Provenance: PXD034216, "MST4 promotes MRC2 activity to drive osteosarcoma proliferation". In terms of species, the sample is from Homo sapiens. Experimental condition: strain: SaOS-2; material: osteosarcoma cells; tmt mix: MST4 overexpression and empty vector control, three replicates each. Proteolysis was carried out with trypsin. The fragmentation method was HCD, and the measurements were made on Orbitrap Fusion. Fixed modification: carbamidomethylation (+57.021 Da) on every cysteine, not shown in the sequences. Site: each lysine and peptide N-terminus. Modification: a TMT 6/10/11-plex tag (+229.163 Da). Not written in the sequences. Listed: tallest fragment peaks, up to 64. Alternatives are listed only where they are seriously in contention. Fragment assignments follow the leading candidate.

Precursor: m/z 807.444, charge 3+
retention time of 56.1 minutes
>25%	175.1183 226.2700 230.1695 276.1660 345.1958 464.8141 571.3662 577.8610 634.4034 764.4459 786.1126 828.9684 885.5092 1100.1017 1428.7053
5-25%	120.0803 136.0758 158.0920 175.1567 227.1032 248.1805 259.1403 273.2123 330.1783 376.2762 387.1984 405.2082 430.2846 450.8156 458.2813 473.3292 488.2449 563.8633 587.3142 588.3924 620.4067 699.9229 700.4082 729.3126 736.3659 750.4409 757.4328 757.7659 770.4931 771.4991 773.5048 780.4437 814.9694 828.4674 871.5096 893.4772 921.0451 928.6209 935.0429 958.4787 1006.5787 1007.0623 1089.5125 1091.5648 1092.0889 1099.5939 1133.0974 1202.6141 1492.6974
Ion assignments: {"158.0920": "y1-NH3", "175.1183": "y1", "227.1032": "int. PE", "230.1695": "cleaved tag", "259.1403": "y2-NH3", "276.1660": "y2", "345.1958": "b1", "387.1984": "y3-H2O", "405.2082": "y3", "430.2846": "a2", "458.2813": "b2", "464.8141": "b4++", "488.2449": "y4-CH4SO", "571.3662": "b3", "577.8610": "b6++", "587.3142": "y5-CH4SO", "634.4034": "b7++", "699.9229": "b8++", "729.3126": "int. PEIMEE", "764.4459": "b9++", "786.1126": "precursor-CH4SO+++", "828.9684": "b10++", "885.5092": "b11++", "928.6209": "b4", "935.0429": "b12++", "958.4787": "y8-CH4SO", "1428.7053": "y12-CH4SO", "1492.6974": "y12"}
Call: DILKPEIMEEIVM[+15.9949]ETR
Confidence: 0.99
Alternative assignments: n/a
Chemical formula: C100[13C]8H184N22[15N]2O33S2
Explained intensity: 68%
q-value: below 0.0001
From protein: Exosome complex component RRP4 (EXOSC2, Q13868)
Residues: 270-285
Organism: Homo sapiens
Neutral mass: 2419.310 Da
Order not fixed by the main ion series: P5-E6